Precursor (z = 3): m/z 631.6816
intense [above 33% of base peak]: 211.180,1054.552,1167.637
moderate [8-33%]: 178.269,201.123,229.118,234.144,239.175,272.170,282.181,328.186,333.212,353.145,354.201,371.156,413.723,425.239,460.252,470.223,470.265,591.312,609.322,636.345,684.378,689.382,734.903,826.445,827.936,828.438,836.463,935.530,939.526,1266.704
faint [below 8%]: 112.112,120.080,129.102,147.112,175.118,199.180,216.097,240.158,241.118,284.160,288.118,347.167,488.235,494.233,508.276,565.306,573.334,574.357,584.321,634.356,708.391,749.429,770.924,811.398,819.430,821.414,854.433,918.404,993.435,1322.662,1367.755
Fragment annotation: y1 +K = 147.112, y2 +S = 234.144, y3 +V = 333.212, y5 +LQ = 574.357, y6 +D = 689.382, y7 +H = 826.445, y7++ = 413.723, y8 +I = 939.526, y8++ = 470.265, y9 +D = 1054.552, y10 +I = 1167.637, y10++ = 584.321, y11 +V = 1266.704, y12 +T = 1367.755, y12++ = 684.378, y13++ +T = 734.903, y15++ +DA = 827.936, b2 +(+26)-LV = 239.175, b3 +D = 354.201, b4 +A = 425.239, y1-H2O = 129.102, y15-NH3++ = 819.430, b5-H2O = 508.276, b6-H2O = 609.322, b7-H2O = 708.391, a1 = 112.112, a2 = 211.180, int TV = 201.123, int ID = 229.118, int DAT = 288.118, int VID = 328.186, int HDLQ = 494.233, y15++ isotope = 828.438
Hits:
1) (+26)-LVDATTVIDIHDLQVSK 80%
2) anything else 20%

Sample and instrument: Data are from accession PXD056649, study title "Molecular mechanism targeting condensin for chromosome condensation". Species of origin: Saccharomyces cerevisiae. Recorded for this sample: material: recombinant Sgo1 (350-590) with Ycg1 (6-932, delta 499-555)-Brn1 (384-529); treatment: BS3 crosslinking; extract: gel band, trypsin digest. Protease: trypsin. Instrument of acquisition: Orbitrap Fusion Lumos.